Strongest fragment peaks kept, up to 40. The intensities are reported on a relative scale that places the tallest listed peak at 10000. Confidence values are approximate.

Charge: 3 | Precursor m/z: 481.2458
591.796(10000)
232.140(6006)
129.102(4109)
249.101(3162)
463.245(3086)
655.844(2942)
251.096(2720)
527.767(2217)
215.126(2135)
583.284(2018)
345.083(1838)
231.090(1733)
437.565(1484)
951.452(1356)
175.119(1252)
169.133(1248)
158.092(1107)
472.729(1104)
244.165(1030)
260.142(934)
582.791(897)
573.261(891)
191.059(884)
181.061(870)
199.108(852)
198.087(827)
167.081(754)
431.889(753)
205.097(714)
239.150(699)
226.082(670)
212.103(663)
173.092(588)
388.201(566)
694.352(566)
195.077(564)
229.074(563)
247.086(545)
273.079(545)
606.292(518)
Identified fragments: [(175.119, "y1 +R"), (232.140, "y2 +G"), (573.261, "y5 +PED"), (463.245, "y8(2+) +PVR"), (527.767, "y9(2+) +E"), (591.796, "y10(2+) +Q"), (655.844, "y11(2+) +K"), (437.565, "y11(3+)"), (260.142, "b2 +MK"), (388.201, "b3 +Q"), (158.092, "y1-NH3"), (582.791, "y10-H2O(2+)"), (583.284, "y10-NH3(2+)"), (694.352, "internal-PVRPED")]
Putative peptide: MKQEPVRPEDGR
Match probability: 0.99
Mods: none
Molecular formula: C59H100N20O20S
Monoisotopic mass: 1440.7143 Da
Precursor error: +0.8 ppm
Matched intensity: 52%
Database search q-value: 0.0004
Species: Mytilus galloprovincialis
Observed mass: 1440.716 Da
Order taken from the database: P5-R7, P8-D10

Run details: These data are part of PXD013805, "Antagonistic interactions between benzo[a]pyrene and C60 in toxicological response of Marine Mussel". The biological material was derived from Mytilus galloprovincialis. Sample conditions: material: digestive gland. Proteolysis was carried out with trypsin. Measurements were performed with LTQ Orbitrap Velos as the instrument.